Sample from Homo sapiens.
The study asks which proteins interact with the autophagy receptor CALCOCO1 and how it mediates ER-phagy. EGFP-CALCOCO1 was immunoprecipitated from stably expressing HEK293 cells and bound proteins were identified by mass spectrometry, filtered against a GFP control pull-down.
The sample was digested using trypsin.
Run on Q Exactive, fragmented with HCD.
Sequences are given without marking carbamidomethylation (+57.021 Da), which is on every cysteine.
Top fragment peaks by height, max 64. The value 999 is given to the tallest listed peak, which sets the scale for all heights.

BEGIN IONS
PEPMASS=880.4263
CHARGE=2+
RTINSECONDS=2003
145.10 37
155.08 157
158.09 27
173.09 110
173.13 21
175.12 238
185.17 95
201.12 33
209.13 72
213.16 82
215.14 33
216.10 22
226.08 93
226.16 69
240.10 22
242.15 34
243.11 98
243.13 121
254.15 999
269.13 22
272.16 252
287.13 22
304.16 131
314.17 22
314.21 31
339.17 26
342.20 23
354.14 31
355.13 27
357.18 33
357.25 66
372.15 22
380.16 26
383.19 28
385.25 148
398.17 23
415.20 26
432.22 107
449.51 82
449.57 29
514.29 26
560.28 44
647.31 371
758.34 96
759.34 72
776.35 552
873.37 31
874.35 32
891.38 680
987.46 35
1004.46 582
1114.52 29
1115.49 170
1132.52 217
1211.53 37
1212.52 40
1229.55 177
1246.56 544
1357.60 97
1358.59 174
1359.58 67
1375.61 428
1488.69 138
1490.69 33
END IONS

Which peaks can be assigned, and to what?
145.10 → a_2
155.08 → b_2-H2O
158.09 → y_1-NH3
173.09 → b_2
173.13 → TV-CO internal
175.12 → y_1
185.17 → VL-CO internal
201.12 → TV internal
213.16 → VL internal
215.14 → LQ[Deamidated]-CO internal
216.10 → SQ internal
242.15 → QL internal
243.11 → NQ internal
243.13 → LQ[Deamidated] internal
254.15 → b_3-H2O
272.16 → b_3
287.13 → y_2-NH3
304.16 → y_2
314.21 → TVL internal
342.20 → VLQ[Deamidated] internal
357.18 → LQ[Deamidated]N internal
357.25 → a_4
372.15 → Q[Deamidated]NQ internal
385.25 → b_4
415.20 → y_3-NH3
432.22 → y_3
514.29 → b_5
560.28 → y_4
647.31 → y_5
758.34 → y_6-H2O
776.35 → y_6
873.37 → y_7-H2O
874.35 → y_7-NH3
891.38 → y_7
1004.46 → y_8
1114.52 → y_9-H2O
1115.49 → y_9-NH3
1132.52 → y_9
1229.55 → y_10-NH3
1246.56 → y_10
1357.60 → y_11-H2O
1358.59 → y_11-NH3
1375.61 → y_11
1488.69 → y_12

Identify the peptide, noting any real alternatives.
ATVLQ[Deamidated]NQLDESQQER
Chance of being right: 0.99

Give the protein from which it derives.
Calcium-binding and coiled-coil domain-containing protein 1 (CALCOCO1, Q9P1Z2), residues 146 to 160.

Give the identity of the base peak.
At m/z 254.15: b_3-H2O, corresponding to the first 3 residues (ATV), charge 1+ after loss of water.

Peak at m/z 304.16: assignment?
The ion observed at m/z 304.16 is y_2. It represents the last 2 residues (ER), charge 1+.

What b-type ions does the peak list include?
b2, b3, b4 and b5.